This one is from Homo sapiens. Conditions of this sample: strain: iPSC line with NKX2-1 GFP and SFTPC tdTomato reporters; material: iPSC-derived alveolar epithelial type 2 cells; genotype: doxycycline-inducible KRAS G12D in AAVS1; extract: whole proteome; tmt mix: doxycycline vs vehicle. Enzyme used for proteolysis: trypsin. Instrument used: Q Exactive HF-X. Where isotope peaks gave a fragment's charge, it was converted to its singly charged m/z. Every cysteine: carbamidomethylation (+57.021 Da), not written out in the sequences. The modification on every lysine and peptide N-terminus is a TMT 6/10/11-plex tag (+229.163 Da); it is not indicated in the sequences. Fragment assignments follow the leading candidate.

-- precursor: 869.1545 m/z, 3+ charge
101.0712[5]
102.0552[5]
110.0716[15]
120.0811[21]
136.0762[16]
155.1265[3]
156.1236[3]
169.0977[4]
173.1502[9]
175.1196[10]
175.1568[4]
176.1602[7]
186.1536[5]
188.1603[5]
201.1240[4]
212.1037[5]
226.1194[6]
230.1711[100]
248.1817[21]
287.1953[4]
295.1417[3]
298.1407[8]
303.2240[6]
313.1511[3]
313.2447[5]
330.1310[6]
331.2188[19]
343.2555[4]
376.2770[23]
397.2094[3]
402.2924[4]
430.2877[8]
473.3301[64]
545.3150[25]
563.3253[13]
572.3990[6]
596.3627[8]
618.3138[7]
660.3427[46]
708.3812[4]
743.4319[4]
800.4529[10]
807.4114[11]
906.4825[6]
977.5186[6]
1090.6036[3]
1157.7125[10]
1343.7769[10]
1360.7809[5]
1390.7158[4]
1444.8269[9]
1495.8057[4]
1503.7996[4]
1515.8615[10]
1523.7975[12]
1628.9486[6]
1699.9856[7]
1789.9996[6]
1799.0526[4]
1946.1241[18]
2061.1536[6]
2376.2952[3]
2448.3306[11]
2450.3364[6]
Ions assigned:
| m/z | ion |
|---|---|
| 102.0552 | E immonium |
| 120.0811 | F immonium |
| 136.0762 | Y immonium |
| 230.1711 | whole tag |
| 303.2240 | a1 |
| 330.1310 | internal VDN(+0.98) |
| 331.2188 | b1 |
| 376.2770 | y1 |
| 402.2924 | a2 |
| 430.2877 | b2 |
| 545.3150 | b3 |
| 596.3627 | y3 |
| 660.3427 | b4 |
| 743.4319 | y4 |
| 800.4529 | y5 |
| 807.4114 | b5 |
| 906.4825 | b6 |
| 977.5186 | b7 |
| 1090.6036 | b8 |
| 1157.7125 | y6 |
| 1343.7769 | y8 |
| 1444.8269 | y9 |
| 1515.8615 | y10 |
| 1628.9486 | y11 |
| 1699.9856 | y12 |
| 1799.0526 | y13 |
| 1946.1241 | y14 |
| 2061.1536 | y15 |
Peptide candidates: {"TVDN(+0.98)FVALATGEKGFGYK": "99%"}
Mods: deamidation on N4
Matched intensity: 59%
Bonds covered: 15 of 17
Protein match: Peptidyl-prolyl cis-trans isomerase B (PPIB, P23284)
Location: 72-89